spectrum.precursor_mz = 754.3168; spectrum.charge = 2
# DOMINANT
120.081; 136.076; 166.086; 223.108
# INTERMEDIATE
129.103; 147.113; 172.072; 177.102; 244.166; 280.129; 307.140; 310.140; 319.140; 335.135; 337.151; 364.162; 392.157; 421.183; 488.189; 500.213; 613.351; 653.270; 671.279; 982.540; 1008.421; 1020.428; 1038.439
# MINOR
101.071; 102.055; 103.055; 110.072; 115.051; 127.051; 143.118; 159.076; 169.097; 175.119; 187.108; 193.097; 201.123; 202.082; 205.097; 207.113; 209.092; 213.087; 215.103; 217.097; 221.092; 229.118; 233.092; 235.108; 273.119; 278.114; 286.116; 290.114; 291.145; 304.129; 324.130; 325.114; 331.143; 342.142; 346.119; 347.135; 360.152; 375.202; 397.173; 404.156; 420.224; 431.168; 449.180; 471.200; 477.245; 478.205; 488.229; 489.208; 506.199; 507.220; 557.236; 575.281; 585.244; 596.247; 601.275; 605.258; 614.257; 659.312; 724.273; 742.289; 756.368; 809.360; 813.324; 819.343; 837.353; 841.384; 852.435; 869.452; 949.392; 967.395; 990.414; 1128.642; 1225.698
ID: FSSGGAC(+57.02)GLGGGYGGGF [secure, 99%]
PTMs: carbamidomethylation on C7
Precursor error: -0.5 ppm
Annotation: y1 (166.086), y2 (223.108), y3 (280.129), y4 (337.151), y5 (500.213), y6 (557.236), y7 (614.257), y8 (671.279), y10 (841.384), b2 (235.108), b6 (507.220), b8 (724.273), b9 (837.353), b12 (1008.421), y2-H2O (205.097), y4-H2O (319.140), b2-H2O (217.097), b3-H2O (304.129), b6-H2O (489.208), b9-H2O (819.343), b12-H2O (990.414), a2 (207.113), a9 (809.360), internal-GG (115.051), internal-GGG (172.072), internal-GY-CO (193.097), internal-SGG (202.082), internal-GY (221.092), internal-SGGA (273.119), internal-GGY (278.114), internal-C(+57.02)GL (331.143), internal-GGGY (335.135), internal-GGAC(+57.02) (346.119), imm. F (120.081), imm. Y (136.076)

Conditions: In terms of species, the sample is from Homo sapiens. Experimental condition: material: saliva; clinical group: healthy; fraction: 4. Fragmentation technique: HCD.